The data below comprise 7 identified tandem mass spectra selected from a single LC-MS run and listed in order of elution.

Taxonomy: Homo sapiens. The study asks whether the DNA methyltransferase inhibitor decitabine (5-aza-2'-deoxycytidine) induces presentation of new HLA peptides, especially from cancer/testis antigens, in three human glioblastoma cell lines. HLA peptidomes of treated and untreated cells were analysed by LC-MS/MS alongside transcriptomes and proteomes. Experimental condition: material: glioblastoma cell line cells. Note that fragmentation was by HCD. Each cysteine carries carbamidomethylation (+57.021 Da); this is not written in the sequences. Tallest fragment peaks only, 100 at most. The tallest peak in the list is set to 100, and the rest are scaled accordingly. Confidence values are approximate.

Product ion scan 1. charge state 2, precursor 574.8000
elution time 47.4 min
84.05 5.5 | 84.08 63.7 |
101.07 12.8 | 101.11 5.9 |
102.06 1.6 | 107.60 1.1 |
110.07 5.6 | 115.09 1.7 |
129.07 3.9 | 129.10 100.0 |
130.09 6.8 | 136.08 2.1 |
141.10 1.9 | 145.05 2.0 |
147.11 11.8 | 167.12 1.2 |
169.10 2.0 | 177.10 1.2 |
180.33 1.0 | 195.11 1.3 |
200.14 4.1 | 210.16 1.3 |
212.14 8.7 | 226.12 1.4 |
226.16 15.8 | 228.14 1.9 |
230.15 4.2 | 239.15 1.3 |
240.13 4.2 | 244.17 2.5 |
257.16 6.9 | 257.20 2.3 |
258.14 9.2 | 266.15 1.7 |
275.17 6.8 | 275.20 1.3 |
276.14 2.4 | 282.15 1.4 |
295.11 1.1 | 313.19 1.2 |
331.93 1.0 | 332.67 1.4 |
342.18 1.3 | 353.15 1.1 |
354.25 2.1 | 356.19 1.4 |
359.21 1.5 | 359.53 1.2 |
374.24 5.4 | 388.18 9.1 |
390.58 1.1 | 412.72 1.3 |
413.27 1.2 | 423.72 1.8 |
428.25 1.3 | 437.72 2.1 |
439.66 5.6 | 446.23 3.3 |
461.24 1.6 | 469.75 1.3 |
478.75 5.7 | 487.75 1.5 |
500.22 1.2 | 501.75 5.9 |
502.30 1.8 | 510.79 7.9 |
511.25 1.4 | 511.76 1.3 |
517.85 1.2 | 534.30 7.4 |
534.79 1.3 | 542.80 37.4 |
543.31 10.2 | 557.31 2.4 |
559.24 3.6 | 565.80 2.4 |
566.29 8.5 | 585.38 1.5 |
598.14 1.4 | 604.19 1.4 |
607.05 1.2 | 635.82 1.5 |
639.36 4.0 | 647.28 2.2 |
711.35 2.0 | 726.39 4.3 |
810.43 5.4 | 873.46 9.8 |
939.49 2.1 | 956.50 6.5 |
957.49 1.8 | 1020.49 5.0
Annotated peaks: {"147.11": "y1", "275.17": "y2", "374.24": "y3", "502.30": "y4", "639.36": "y5", "726.39": "y6", "873.46": "y7", "1020.49": "y8", "276.14": "b2", "388.18": "b6++", "437.72": "b7++", "501.75": "b8++", "129.10": "y1-H2O", "130.09": "y1-NH3", "257.16": "y2-H2O", "258.14": "y2-NH3", "956.50": "y8-CH4SO", "212.14": "b2-CH4SO", "359.21": "b3-CH4SO", "810.43": "b7-CH4SO", "101.11": "a1", "565.80": "p-H2O++", "566.29": "p-NH3++", "500.22": "int(FSHQ)", "84.05": "imm(Q-NH3)", "84.08": "imm(K-NH3)", "101.07": "imm(Q)", "110.07": "imm(H)"}
What it could be:
* KM(+15.99)FSHQVQK: 99%
Mods: oxidation on M2
Monoisotopic mass: 1147.5808 Da
Observed mass: 1147.585 Da
Stretches of unproven order: none

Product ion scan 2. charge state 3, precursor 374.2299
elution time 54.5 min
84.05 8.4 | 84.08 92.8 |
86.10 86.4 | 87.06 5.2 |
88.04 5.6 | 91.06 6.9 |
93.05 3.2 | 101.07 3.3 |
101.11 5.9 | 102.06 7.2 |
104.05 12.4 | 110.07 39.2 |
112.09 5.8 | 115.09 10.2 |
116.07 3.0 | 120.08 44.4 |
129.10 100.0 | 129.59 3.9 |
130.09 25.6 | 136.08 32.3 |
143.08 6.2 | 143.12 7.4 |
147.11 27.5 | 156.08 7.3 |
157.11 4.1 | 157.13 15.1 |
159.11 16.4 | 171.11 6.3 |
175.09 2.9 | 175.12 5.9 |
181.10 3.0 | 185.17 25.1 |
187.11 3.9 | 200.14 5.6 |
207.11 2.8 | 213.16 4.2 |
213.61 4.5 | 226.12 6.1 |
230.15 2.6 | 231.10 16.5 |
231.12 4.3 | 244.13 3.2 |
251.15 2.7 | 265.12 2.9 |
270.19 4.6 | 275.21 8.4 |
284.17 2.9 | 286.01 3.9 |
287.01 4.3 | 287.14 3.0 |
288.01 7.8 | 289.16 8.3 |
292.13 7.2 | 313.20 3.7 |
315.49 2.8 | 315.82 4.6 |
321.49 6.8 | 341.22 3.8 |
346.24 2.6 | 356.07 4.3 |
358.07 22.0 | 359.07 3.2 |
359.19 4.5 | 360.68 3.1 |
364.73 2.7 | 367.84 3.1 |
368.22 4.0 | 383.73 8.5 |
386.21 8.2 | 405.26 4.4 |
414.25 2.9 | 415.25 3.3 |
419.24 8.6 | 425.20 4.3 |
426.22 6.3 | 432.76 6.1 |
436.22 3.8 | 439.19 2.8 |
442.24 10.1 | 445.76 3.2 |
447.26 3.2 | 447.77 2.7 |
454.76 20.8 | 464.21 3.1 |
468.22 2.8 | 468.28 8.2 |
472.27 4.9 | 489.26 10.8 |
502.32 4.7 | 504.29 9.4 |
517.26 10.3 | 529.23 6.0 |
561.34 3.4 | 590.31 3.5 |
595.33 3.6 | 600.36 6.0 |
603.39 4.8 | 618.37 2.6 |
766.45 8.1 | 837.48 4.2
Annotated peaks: {"147.11": "y1", "275.21": "y2", "346.24": "y3", "603.39": "y5", "766.45": "y6", "383.73": "y6++", "837.48": "y7", "419.24": "y7++", "454.76": "y8++", "213.16": "b2", "129.10": "y1-H2O", "130.09": "y1-NH3", "129.59": "y2-NH3++", "445.76": "y8-H2O++", "185.17": "a2", "368.22": "p-H2O+++", "84.05": "imm(E-H2O)", "84.08": "imm(K-NH3)", "86.10": "imm(L/I)", "101.11": "imm(K)", "102.06": "imm(E)", "136.08": "imm(Y)"}
What it could be:
* LVAAYEKAKK: 99%
Mods: none
Monoisotopic mass: 1119.6652 Da
Observed mass: 1119.668 Da
Stretches of unproven order: L1-V2, E6-K7

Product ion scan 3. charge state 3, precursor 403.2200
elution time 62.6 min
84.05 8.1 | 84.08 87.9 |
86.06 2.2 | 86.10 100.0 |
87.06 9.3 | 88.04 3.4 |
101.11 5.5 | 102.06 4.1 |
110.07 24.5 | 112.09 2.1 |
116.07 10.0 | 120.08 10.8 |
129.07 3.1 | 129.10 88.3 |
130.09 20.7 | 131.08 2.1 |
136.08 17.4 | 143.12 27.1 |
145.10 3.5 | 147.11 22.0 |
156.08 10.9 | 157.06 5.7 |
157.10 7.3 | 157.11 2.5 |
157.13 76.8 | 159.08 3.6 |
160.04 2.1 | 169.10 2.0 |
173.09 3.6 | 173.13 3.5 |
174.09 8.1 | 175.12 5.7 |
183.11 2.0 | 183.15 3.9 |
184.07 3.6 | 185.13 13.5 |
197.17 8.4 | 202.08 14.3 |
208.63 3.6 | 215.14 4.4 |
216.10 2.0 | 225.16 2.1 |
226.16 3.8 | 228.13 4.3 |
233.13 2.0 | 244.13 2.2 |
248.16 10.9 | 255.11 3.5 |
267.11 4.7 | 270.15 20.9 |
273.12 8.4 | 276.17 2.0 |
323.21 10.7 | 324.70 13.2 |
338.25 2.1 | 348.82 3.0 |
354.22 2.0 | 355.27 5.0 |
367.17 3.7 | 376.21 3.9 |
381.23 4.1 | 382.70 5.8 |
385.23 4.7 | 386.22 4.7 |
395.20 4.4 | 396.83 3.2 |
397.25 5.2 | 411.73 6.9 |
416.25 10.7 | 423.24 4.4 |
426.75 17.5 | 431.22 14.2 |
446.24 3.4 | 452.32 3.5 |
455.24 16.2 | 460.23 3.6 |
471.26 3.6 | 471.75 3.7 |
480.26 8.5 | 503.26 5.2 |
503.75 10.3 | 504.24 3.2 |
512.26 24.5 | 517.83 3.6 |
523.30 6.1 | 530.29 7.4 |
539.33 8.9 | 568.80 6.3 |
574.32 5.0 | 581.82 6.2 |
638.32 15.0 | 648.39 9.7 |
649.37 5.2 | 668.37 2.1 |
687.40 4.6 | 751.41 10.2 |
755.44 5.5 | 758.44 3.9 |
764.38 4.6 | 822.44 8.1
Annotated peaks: {"147.11": "y1", "248.16": "y2", "395.20": "y3", "523.30": "y4", "638.32": "y5", "751.41": "y6", "376.21": "y6++", "822.44": "y7", "411.73": "y7++", "455.24": "y8++", "512.26": "y9++", "568.80": "y10++", "185.13": "b2", "129.10": "y1-H2O", "130.09": "y1-NH3", "116.07": "y2-NH3++", "574.32": "y5-CH4SO", "687.40": "y6-CH4SO", "758.44": "y7-CH4SO", "423.24": "y8-CH4SO++", "446.24": "y8-H2O++", "480.26": "y9-CH4SO++", "503.26": "y9-H2O++", "503.75": "y9-NH3++", "157.13": "a2", "255.11": "int(NSA-H2O)", "273.12": "int(NSA)", "84.08": "imm(K-NH3)", "86.10": "imm(L/I)", "87.06": "imm(N)", "88.04": "imm(D)", "101.11": "imm(K)"}
What it could be:
* ALNSAIDKM(+15.99)TK: 99%
Mods: oxidation on M9
Monoisotopic mass: 1206.6278 Da
Observed mass: 1206.638 Da
Stretches of unproven order: none

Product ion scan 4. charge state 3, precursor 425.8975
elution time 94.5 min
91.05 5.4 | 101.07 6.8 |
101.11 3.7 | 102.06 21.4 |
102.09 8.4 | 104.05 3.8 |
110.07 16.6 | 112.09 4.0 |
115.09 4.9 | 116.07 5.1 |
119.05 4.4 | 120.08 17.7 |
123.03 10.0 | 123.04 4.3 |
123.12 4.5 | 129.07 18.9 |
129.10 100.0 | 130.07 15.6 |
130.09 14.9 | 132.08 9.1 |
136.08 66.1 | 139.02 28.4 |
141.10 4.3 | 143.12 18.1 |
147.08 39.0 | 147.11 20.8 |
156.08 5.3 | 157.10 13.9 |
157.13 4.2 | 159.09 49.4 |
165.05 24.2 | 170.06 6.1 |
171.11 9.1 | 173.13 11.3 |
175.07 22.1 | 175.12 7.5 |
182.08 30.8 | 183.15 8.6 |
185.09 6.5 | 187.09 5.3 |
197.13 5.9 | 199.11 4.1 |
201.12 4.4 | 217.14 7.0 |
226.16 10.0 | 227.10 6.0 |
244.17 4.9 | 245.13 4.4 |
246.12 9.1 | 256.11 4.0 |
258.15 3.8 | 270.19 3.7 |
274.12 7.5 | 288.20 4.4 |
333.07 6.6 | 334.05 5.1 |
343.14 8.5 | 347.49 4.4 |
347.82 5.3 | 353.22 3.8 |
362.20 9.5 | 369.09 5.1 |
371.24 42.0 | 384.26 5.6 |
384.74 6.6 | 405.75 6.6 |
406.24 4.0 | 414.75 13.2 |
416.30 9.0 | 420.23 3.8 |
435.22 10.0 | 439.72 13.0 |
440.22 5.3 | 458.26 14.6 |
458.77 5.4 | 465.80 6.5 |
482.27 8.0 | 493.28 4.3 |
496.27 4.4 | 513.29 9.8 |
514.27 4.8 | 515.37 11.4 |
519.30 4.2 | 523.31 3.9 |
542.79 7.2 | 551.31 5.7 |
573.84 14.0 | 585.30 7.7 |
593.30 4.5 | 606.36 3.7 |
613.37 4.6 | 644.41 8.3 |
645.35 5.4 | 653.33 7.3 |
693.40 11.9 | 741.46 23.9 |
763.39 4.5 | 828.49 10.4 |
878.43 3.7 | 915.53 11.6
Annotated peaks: {"147.11": "y1", "416.30": "y3", "515.37": "y4", "644.41": "y5", "741.46": "y6", "371.24": "y6++", "828.49": "y7", "414.75": "y7++", "915.53": "y8", "458.26": "y8++", "551.31": "y9++", "175.07": "b2", "129.10": "y1-H2O", "130.09": "y1-NH3", "405.75": "y7-H2O++", "406.24": "y7-NH3++", "542.79": "y9-NH3++", "343.14": "b3-H2O", "147.08": "a2", "101.11": "imm(K)", "102.06": "imm(E)", "112.09": "imm(R-NH3)", "159.09": "imm(W)"}
What it could be:
* SSWSSPEVLRK: 99%
Mods: none
Monoisotopic mass: 1274.6619 Da
Observed mass: 1274.671 Da
Stretches of unproven order: L9-R10

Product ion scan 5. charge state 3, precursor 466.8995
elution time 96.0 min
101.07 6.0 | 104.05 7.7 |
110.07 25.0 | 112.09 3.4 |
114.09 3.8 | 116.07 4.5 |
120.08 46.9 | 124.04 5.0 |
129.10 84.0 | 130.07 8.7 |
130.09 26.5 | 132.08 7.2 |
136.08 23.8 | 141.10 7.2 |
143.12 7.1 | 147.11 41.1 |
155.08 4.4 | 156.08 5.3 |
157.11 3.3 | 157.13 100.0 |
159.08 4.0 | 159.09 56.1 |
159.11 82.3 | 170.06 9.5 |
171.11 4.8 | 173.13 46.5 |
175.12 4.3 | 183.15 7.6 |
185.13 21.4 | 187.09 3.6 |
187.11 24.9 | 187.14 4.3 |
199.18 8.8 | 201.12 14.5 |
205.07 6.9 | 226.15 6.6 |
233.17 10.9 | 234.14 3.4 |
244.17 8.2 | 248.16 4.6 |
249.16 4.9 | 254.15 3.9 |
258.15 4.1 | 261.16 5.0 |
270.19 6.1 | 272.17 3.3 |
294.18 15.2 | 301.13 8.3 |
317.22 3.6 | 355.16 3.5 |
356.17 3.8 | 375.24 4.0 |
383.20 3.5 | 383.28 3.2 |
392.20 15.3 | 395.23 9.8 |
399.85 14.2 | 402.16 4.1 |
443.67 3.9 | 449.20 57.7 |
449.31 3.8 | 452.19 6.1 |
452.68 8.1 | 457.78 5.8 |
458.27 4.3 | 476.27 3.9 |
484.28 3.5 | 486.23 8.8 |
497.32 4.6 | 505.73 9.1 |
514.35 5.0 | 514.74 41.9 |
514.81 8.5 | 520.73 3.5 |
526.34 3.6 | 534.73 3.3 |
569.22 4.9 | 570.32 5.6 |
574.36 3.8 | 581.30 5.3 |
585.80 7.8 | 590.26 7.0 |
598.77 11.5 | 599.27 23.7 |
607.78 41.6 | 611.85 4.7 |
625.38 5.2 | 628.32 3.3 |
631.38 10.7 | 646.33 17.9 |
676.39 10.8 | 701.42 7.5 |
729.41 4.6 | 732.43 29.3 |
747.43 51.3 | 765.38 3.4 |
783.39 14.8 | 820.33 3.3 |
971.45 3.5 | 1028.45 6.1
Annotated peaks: {"147.11": "y1", "294.18": "y2", "395.23": "y3", "646.33": "y6", "783.39": "y7", "392.20": "y7++", "971.45": "y9", "486.23": "y9++", "514.74": "y10++", "607.78": "y11++", "185.13": "b2", "129.10": "y1-H2O", "130.09": "y1-NH3", "628.32": "y6-H2O", "765.38": "y7-H2O", "383.20": "y7-H2O++", "505.73": "y10-H2O++", "598.77": "y11-H2O++", "599.27": "y11-NH3++", "157.13": "a2", "301.13": "int(WGG)", "104.05": "imm(M)", "110.07": "imm(H)", "120.08": "imm(F)", "159.09": "imm(W)"}
What it could be:
* ALWGGMHGGHTFK: 99%
Mods: none
Monoisotopic mass: 1397.6663 Da
Observed mass: 1397.677 Da
Stretches of unproven order: A1-L2, G5-M6, G8-H10

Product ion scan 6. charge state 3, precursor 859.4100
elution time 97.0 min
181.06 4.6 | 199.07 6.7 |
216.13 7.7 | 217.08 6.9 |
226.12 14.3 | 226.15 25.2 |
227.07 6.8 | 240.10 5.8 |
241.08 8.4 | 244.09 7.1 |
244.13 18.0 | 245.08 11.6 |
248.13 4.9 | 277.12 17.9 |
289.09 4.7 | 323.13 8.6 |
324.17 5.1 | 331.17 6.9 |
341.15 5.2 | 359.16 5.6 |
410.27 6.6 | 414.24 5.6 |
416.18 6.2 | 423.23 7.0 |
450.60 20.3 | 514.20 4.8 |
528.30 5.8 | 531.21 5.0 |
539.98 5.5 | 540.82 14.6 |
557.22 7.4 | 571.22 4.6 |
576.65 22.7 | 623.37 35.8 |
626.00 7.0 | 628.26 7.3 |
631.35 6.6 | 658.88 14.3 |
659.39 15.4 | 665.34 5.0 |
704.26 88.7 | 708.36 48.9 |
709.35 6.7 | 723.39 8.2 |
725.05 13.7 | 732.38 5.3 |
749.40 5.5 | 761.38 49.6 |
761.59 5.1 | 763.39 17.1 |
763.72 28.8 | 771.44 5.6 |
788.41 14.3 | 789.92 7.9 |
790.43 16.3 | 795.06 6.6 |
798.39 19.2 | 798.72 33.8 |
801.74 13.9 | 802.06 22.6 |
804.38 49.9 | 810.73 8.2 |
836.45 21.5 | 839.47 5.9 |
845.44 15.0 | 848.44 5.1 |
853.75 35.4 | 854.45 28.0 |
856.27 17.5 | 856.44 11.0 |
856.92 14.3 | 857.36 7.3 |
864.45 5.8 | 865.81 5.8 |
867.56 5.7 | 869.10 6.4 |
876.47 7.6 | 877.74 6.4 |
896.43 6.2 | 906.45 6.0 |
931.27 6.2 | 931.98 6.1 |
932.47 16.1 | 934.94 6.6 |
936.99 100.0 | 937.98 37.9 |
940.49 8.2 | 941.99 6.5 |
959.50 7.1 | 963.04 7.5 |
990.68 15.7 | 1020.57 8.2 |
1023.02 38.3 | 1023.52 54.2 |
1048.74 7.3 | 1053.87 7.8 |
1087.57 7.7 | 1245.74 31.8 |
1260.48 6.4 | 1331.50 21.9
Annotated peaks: {"423.23": "y3", "708.36": "y6", "836.45": "y7", "1020.57": "y9", "1245.74": "y11", "623.37": "y11++", "658.88": "y12++", "936.99": "y17++", "1023.02": "y19++", "725.05": "y20+++", "763.39": "y21+++", "289.09": "b2", "704.26": "b6", "1260.48": "b11", "1331.50": "b12", "934.94": "b17++", "277.12": "y2-H2O", "514.20": "b4-H2O", "571.22": "b5-H2O", "853.75": "p-NH3+++", "359.16": "int(DDK)", "414.24": "int(KPTS)", "416.18": "int(DDKG)", "557.22": "int(PSNEE)", "628.26": "int(PSNEEA)", "659.39": "y12++ M+1", "763.72": "y21+++ M+1", "1023.52": "y19++ M+1"}
What it could be:
* (+42.01)-MDDKGDPSNEEAPKAIKPTSKEF: 90%
Mods: acetylation on the N-terminus
Monoisotopic mass: 2575.2112 Da
Observed mass: 2575.208 Da
Stretches of unproven order: M1-D2, G5-D6, P7-E11, P13-K14, A15-I16, P18-S20, K21-F23

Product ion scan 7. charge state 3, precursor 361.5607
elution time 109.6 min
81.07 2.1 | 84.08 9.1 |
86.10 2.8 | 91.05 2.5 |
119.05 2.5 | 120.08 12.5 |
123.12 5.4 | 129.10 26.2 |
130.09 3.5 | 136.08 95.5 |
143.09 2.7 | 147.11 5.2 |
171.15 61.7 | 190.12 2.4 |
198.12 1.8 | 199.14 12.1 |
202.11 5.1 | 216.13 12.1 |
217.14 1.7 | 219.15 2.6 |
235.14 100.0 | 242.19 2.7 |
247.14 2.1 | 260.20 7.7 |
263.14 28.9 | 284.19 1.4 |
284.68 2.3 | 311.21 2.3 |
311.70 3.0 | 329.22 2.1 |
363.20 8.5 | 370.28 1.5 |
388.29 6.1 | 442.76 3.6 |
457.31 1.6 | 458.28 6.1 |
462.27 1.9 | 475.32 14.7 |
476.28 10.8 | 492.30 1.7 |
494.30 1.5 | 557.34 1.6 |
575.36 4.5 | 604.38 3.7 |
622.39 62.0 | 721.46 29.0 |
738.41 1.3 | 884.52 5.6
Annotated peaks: {"147.11": "y1", "260.20": "y2", "388.29": "y3", "475.32": "y4", "622.39": "y5", "311.70": "y5++", "721.46": "y6", "884.52": "y7", "442.76": "y7++", "492.30": "y8++", "199.14": "b2", "129.10": "y1-H2O", "130.09": "y1-NH3", "242.19": "y2-H2O", "370.28": "y3-H2O", "457.31": "y4-H2O", "604.38": "y5-H2O", "171.15": "a2", "198.12": "int(SK-H2O)", "216.13": "int(SK)", "219.15": "int(VF-CO)", "235.14": "int(VY-CO)", "247.14": "int(VF)", "263.14": "int(VY)", "311.21": "int(SKL-H2O)", "329.22": "int(SKL)", "363.20": "int(FSK)", "462.27": "int(VFSK)", "84.08": "imm(K-NH3)", "86.10": "imm(L/I)", "120.08": "imm(F)", "136.08": "imm(Y)"}
What it could be:
* VVYVFSKLK: 99%
Mods: none
Monoisotopic mass: 1081.6536 Da
Observed mass: 1081.660 Da
Stretches of unproven order: none